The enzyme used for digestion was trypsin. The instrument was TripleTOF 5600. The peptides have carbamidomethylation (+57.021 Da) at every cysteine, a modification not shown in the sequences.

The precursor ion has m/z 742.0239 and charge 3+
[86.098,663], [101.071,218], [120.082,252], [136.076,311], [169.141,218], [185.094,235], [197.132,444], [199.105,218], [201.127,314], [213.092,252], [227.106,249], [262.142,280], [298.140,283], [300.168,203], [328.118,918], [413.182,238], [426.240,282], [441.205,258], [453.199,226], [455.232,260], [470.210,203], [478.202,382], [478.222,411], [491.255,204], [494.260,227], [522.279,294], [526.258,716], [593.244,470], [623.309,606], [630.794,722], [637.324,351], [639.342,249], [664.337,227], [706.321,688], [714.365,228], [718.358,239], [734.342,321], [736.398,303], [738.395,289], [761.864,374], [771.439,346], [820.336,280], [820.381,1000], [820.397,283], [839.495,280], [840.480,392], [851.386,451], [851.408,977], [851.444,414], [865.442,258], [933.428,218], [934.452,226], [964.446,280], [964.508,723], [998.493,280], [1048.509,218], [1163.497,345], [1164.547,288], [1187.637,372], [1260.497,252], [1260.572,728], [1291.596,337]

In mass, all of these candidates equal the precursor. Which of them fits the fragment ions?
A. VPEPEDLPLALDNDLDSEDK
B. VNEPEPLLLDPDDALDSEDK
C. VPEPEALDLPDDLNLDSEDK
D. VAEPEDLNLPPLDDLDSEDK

C = VPEPEALDLPDDLNLDSEDK.

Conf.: 99%
Labelled peaks:
imm(L/I) 86.098
b2 197.132
y2 262.142
int. PEA 298.140
int. PDD 328.118
int. DLPD 441.205
int. PEPE 453.199
y4 478.222
int. PEALD 526.258
y5 593.244
b6 623.309
y11²⁺ 630.794
int. PEPEAL 637.324
int. PEALDL 639.342
y6 706.321
b7 736.398
y7 820.381
b8 851.408
b9 964.508
y9 1048.509
y10 1163.497
y11 1260.572
b12 1291.596